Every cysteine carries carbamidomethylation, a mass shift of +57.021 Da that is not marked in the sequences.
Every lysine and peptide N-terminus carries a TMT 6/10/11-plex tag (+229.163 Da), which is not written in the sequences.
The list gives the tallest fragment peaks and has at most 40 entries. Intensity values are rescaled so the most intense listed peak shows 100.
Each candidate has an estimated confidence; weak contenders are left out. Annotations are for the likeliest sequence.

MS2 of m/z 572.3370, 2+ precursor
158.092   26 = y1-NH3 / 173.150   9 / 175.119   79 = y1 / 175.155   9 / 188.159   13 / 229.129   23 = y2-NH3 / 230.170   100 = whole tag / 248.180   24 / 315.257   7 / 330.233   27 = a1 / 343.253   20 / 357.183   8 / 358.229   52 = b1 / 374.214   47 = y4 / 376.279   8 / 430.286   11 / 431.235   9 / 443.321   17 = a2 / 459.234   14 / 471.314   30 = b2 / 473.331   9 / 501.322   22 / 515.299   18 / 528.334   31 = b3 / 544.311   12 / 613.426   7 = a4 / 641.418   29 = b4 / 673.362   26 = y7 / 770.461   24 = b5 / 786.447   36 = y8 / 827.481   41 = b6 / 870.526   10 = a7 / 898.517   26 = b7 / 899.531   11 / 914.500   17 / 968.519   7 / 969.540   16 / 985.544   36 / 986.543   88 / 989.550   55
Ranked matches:
- QLGLEGAAR [near certain]
Modified residues: only the fixed ones | Molecular formula: C46[13C]4H87N14[15N]O15 | Theoretical neutral mass: 1142.6611 Da | Error: -1.4 ppm | Cleavages seen: 8 of 8 | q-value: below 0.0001 | Protein: S1 RNA-binding domain-containing protein 1 (SRBD1, Q8N5C6) | Residues: 329-337 | Taxon: Homo sapiens | Neutral mass: 1142.659 Da

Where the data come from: Sample: Homo sapiens. Sample conditions: strain: SaOS-2; material: osteosarcoma cells; tmt mix: MST4 overexpression and empty vector control, three replicates each. Cleavage enzyme: trypsin. How were the spectra acquired? On Orbitrap Fusion, using HCD.